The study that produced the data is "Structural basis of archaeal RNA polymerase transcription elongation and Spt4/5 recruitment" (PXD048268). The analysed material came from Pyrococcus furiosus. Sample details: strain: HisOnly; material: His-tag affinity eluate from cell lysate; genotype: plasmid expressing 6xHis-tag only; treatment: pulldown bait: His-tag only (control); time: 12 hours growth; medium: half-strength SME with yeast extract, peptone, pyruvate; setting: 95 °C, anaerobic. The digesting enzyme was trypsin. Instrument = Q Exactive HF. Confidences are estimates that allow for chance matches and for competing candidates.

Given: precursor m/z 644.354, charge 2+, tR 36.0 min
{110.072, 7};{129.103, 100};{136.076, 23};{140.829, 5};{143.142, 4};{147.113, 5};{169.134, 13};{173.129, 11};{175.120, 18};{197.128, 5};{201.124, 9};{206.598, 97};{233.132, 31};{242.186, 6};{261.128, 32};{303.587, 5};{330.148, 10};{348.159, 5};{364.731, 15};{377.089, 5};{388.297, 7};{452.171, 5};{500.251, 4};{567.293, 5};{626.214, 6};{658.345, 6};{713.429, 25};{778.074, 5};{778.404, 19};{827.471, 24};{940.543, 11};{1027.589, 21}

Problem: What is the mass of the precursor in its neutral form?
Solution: The expression (m/z − 1.00728) × 2 evaluates to 1286.693 Da.

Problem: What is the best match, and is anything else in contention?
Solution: M(ox)LSINPTLINR
Assignment confidence: 0.90

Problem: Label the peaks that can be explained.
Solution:
b2 261.128
a2 233.132
y6 713.429
y7 827.471
y9 1027.589
y1 175.120
b3-18 330.148
b3 348.159
b2-64 197.128

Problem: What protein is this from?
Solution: Ferritin-like-encapsulin shell fusion protein (enc, Q8U1L4), residues 1 to 11.